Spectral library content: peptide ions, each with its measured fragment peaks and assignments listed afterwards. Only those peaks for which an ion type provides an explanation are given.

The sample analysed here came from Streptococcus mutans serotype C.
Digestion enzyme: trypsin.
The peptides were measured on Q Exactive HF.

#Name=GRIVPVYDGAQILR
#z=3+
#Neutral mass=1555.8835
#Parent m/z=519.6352
[136.076:1.000] <imm(Y)>;[158.093:0.042] <y1-NH3>;[169.134:0.086] <VP-CO internal>;[175.118:0.356] <y1>;[197.128:0.051] <VP internal>;
[214.131:0.052] <b2>;[251.102:0.047] <YD-CO internal>;[262.172:0.217] <b5++>;[279.097:0.074] <YD internal>;[288.204:0.072] <y2>;
[398.288:0.125] <a4>;[401.287:0.195] <y3>;[426.282:0.571] <b4>;[512.320:0.078] <y4-NH3>;[523.336:0.051] <b5>;
[529.345:0.343] <y4>;[594.409:0.535] <a6>;[600.384:0.140] <y5>;[622.404:0.782] <b6>;[657.404:0.676] <y6>;
[772.430:0.553] <y7>;[785.474:0.054] <b7>;[935.494:0.275] <y8>
Confidence: high, 99%

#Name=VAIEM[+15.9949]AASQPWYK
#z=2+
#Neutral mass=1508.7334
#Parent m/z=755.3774
[129.102:0.444] <y1-H2O>;[130.086:0.167] <y1-NH3>;[136.076:0.184] <imm(Y)>;[143.118:0.143] <a2>;[157.133:0.493] <AI-CO internal>;
[171.113:0.337] <b2>;[185.128:0.170] <AI internal>;[243.133:0.125] <IE internal>;[310.176:0.169] <y2>;[593.306:1.000] <y4>;
[808.395:0.289] <y6>;[879.437:0.183] <y7>;[950.466:0.398] <y8>;[1097.488:0.100] <y9>;[1162.547:0.121] <y10-CH4SO>;
[1226.550:0.113] <y10>
Confidence: high, 99%